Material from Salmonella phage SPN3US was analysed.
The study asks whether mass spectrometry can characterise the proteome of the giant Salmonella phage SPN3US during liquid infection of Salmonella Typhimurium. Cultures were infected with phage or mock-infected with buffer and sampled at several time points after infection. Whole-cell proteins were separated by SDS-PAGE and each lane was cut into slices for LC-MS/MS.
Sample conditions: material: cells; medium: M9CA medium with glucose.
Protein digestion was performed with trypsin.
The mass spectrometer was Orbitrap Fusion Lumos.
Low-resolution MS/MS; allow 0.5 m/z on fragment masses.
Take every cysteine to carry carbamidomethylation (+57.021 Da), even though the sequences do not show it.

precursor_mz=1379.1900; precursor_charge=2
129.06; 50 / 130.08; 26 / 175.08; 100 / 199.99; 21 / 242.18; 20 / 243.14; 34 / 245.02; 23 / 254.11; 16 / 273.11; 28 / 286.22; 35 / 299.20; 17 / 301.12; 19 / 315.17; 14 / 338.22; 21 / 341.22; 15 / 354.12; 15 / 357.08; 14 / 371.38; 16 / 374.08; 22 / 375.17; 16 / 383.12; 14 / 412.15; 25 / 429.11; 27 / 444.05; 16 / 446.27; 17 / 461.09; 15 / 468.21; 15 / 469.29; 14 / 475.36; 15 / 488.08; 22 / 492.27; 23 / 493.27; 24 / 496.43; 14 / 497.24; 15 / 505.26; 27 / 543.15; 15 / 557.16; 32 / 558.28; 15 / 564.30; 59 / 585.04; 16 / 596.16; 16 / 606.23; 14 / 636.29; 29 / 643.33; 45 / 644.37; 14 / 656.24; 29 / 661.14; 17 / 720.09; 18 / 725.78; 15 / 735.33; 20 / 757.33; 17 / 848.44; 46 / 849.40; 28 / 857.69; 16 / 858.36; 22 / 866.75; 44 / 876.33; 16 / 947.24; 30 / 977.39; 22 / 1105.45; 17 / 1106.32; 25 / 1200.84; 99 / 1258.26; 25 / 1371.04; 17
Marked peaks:
  175.08 y1 +R
  374.08 y3 +AQ
  505.26 y4 +M
  636.29 y5 +M
  735.33 y6 +V
  848.44 y7 +L
  977.39 y8 +E
  1105.45 y9 +Q
  866.75 y14++
  1200.84 y20++
  1258.26 y21++ +D
  243.14 b2 +LE
  429.11 b4 +DA
  557.16 b5 +Q
  656.24 b6 +V
  558.28 b5 M+1
  849.40 y7 M+1
Candidate: LEDAQVQLENNRLEQELVMMAQR (very high)
Mods: none | Elemental formula: C114H193N35O40S2 | Monoisotopic mass: 2756.3585 Da | Precursor error: +2.5 ppm | Explained intensity: 39% | Measured neutral mass: 2756.365 Da